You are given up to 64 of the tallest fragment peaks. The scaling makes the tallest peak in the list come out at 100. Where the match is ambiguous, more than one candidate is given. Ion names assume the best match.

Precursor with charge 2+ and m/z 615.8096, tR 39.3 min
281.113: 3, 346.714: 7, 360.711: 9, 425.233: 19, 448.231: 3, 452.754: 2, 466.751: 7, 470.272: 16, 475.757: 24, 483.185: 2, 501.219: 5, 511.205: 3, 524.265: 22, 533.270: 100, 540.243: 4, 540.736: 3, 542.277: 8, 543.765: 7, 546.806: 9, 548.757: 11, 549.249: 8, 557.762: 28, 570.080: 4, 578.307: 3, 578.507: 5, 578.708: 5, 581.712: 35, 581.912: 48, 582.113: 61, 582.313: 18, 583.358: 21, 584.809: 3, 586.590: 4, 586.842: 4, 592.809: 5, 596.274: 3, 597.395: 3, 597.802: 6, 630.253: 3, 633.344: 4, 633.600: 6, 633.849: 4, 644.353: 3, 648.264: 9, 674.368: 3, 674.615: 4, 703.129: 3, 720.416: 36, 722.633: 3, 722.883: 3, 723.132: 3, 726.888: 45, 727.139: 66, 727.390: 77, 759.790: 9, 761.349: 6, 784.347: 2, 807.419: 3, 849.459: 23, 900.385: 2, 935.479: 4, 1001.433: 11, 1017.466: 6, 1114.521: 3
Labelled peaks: y2 281.113; y4 511.205; y5 648.264; y6 761.349; b4 470.272; b5 583.358; b6 720.416; b6^2 360.711; b7 849.459; b7^2 425.233; b8^2 475.757; b9^2 533.270; y5-H2O 630.253; b8-H2O^2 466.751; b9-H2O^2 524.265; int. HETD 483.185
Matches:
- ARIELHETDF - 99%
Molecular formula: C54H83N15O18
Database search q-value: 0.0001
Protein's organism: Homo sapiens

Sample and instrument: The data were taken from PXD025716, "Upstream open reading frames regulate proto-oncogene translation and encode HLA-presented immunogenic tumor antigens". Taxonomy: Homo sapiens. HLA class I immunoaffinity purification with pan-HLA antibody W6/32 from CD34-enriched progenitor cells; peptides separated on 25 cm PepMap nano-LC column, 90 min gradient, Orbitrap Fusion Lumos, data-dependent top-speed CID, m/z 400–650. Recorded for this sample: material: CD34-enriched hematopoietic progenitor cells from mobilized blood; clinical group: benign (no hematological malignancy); extract: HLA class I peptides (W6/32 immunoaffinity); method: nano-LC-MS/MS, Orbitrap Fusion Lumos, CID, positive. Undigested sample; no protease applied. Tandem mass spectra were obtained by CID.